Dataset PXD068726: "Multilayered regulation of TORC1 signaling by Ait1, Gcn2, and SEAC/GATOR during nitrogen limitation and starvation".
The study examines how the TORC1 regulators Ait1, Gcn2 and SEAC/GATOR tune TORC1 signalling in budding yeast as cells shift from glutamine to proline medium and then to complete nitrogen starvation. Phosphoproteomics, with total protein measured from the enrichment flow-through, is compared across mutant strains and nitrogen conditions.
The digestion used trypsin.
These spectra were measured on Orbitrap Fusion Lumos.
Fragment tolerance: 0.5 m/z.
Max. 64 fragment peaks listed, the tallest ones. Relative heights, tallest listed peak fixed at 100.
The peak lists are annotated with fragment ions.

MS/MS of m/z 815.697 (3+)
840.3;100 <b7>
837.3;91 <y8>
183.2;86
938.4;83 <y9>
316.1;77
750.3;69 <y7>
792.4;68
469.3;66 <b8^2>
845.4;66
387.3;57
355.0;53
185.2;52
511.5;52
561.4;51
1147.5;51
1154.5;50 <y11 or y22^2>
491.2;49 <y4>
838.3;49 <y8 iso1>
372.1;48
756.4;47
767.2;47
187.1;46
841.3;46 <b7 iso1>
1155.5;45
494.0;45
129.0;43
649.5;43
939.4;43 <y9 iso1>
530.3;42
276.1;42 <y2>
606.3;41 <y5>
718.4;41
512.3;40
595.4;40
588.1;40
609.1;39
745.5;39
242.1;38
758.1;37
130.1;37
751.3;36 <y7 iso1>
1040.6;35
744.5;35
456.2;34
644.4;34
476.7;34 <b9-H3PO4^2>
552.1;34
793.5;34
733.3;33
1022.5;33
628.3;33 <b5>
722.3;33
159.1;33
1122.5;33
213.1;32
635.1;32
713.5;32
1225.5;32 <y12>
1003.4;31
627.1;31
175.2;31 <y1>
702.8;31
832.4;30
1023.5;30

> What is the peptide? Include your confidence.
HPEPS[Phospho]PDPIAVADTTSGSDQSTR
ID confidence: secure, 99%
Alternatives: n/a

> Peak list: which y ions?
y1, y2, y4, y5, y7, y8, y9 and y12.

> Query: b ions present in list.
b5, b7 and b8.

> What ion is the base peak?
The peak at m/z 840.3 is b7: the first 7 residues (HPEPSPD), charge 1+.